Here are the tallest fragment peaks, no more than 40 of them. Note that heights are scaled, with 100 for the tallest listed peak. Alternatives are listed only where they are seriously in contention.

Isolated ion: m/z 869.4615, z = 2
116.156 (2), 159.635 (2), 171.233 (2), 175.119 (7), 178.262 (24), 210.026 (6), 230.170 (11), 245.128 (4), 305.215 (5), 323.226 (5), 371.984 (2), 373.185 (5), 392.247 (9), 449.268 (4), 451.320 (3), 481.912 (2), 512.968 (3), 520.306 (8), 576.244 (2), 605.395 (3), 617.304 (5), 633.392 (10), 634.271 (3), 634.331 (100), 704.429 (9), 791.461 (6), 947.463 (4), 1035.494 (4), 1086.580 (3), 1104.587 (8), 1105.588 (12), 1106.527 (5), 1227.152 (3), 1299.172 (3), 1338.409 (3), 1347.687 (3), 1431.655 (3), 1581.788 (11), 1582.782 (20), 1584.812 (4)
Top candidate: [TMTpro]-SGALASPTDPFQSR 99%
Formula: C69[13C]7H121N19[15N]2O25; Calculated mass: 1736.9018 Da; Matched intensity: 58%; From protein: E3 ubiquitin-protein ligase TRIM47 (Trim47, Q8C0E3); Location: 586-599; Species: Mus musculus; Order not fixed by the main ion series: P7-D9, P10-S13
Fragment ions:
mz,ion
175.119,y1
245.128,y2-NH3
305.215,intact tag
373.185,y3-NH3
392.247,b1
449.268,b2
520.306,b3
605.395,a4
617.304,y5-NH3
633.392,b4
634.331,y5
704.429,b5
791.461,b6
947.463,y8
1086.580,b9-H2O
1104.587,b9

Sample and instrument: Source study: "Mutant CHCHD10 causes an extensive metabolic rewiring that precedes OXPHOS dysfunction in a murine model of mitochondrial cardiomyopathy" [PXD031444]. The sample analysed here came from Mus musculus. Sample details: material: heart. The proteins were cleaved with trypsin. Measured on Orbitrap Fusion Lumos (HCD).